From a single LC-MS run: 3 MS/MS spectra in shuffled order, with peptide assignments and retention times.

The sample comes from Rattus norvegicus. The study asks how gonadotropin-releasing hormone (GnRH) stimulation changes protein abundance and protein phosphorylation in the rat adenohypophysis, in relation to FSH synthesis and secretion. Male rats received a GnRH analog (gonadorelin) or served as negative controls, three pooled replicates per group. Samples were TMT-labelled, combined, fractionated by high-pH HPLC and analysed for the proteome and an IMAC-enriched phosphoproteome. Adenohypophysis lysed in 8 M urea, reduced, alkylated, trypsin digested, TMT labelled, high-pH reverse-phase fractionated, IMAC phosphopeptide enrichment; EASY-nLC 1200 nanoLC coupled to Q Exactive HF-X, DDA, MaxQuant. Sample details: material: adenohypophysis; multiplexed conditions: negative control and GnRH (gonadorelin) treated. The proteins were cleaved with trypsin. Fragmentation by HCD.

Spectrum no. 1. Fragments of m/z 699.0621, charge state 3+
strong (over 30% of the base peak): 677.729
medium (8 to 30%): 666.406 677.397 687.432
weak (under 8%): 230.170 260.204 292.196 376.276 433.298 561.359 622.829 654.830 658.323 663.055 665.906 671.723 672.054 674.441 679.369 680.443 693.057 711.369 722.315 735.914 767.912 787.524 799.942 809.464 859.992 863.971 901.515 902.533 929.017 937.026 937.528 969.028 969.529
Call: (tmt)-M(ox)TEDNK(tmt)DLIQGK(tmt)
Estimated confidence: 99%
Not ruled out: n/a
Fragment assignments: 230.170 intact tag, 376.276 y(1), 433.298 y(2), 561.359 y(3), 654.830 b(7)++, 658.323 b(4)-CH4SO, 674.441 y(4), 677.729 p-CH4SO+++, 687.432 y(8)++, 693.057 p-H2O+++, 711.369 b(8)++, 767.912 b(9)++, 787.524 y(5), 809.464 y(10)++, 859.992 y(11)++
tR = 27.6 min

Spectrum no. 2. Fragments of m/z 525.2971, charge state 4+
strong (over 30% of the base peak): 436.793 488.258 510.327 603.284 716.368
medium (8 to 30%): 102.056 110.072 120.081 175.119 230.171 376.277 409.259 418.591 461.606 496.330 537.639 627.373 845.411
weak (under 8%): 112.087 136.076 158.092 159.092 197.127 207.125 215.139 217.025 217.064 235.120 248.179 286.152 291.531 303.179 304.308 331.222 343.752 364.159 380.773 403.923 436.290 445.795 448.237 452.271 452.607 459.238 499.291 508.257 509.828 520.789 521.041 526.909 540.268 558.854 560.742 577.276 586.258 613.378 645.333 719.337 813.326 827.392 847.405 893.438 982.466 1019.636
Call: (tmt)-K(tmt)VWFPHELDGQGAR
Estimated confidence: 99%
Not ruled out: n/a
Fragment assignments: 102.056 immonium E, 110.072 immonium H, 112.087 immonium R-NH3, 120.081 immonium F, 158.092 y(1)-NH3, 159.092 immonium W, 175.119 y(1), 207.125 PH-CO internal, 230.171 intact tag, 235.120 PH internal, 286.152 y(3)-NH3, 303.179 y(3), 343.752 b(2)++, 364.159 PHE internal, 418.591 b(6)+++, 436.793 b(3)++, 461.606 b(7)+++, 488.258 y(5), 499.291 b(8)+++, 510.327 b(4)++, 520.789 p-H2O++++, 521.041 p-NH3++++, 537.639 b(9)+++, 540.268 y(10)++, 558.854 b(5)++, 586.258 y(6)-NH3, 603.284 y(6), 627.373 b(6)++, 716.368 y(7), 827.392 y(8)-H2O, 845.411 y(8), 982.466 y(9), 1019.636 b(4)
tR = 35.5 min

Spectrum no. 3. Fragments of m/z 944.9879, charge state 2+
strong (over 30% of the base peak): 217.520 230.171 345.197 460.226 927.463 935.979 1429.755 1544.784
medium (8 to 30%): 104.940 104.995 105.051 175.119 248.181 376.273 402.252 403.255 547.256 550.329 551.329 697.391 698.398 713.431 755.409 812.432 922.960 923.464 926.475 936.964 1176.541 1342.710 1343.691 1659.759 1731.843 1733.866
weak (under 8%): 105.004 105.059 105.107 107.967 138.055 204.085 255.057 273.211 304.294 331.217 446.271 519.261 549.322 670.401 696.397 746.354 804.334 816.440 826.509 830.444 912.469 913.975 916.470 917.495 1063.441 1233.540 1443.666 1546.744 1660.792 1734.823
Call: (tmt)-N(deam)DSPC(cam)GTTIGPILASR
Estimated confidence: 99%
Not ruled out: n/a
Fragment assignments: 175.119 y(1), 230.171 intact tag, 345.197 b(1), 446.271 y(4), 460.226 b(2), 519.261 a(3), 547.256 b(3), 696.397 y(7)-NH3, 713.431 y(7), 804.334 b(5), 826.509 y(8), 935.979 p-H2O++, 1063.441 b(8), 1176.541 b(9), 1233.540 b(10), 1342.710 y(13), 1429.755 y(14), 1544.784 y(15)
tR = 39.2 min